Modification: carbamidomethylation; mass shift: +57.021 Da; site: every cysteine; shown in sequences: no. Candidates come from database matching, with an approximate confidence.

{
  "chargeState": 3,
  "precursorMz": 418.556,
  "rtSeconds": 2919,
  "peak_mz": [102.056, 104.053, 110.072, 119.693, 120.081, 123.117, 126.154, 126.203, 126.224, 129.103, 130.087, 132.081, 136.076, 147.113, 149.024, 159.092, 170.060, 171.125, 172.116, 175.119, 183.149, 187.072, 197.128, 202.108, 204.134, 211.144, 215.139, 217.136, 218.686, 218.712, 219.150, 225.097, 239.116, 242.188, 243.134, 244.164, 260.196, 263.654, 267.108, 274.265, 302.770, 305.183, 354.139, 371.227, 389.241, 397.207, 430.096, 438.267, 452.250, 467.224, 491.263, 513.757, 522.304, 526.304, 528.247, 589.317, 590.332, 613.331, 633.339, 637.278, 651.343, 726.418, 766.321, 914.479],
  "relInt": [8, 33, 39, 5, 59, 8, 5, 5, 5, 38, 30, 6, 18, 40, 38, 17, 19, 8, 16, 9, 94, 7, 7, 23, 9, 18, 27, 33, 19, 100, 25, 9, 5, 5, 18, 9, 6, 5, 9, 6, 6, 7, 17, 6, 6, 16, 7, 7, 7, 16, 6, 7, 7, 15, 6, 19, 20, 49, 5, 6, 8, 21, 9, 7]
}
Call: PIEGMLSHELK
Conf.: very strong, 99%
Formula: C55H92N14O17S
Monoisotopic mass: 1252.6486 Da
Cleavages seen: 9 of 10
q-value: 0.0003
Marked peaks: 147.113 y1 +K, 260.196 y2 +L, 389.241 y3 +E, 526.304 y4 +H, 263.654 y4(2+), 613.331 y5 +S, 726.418 y6 +L, 914.479 y8 +GM, 211.144 b2 +PI, 397.207 b4 +EG, 528.247 b5 +M, 129.103 y1-H2O, 130.087 y1-NH3, 242.188 y2-H2O, 371.227 y3-H2O, 513.757 y9-NH3(2+), 183.149 a2, 354.139 internal SHE, 467.224 internal LSHE, 102.056 immonium E, 104.053 immonium M, 110.072 immonium H

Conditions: Origin (species): Drosophila melanogaster. The protease used was trypsin. Instrument: Q Exactive HF (fragmentation by HCD).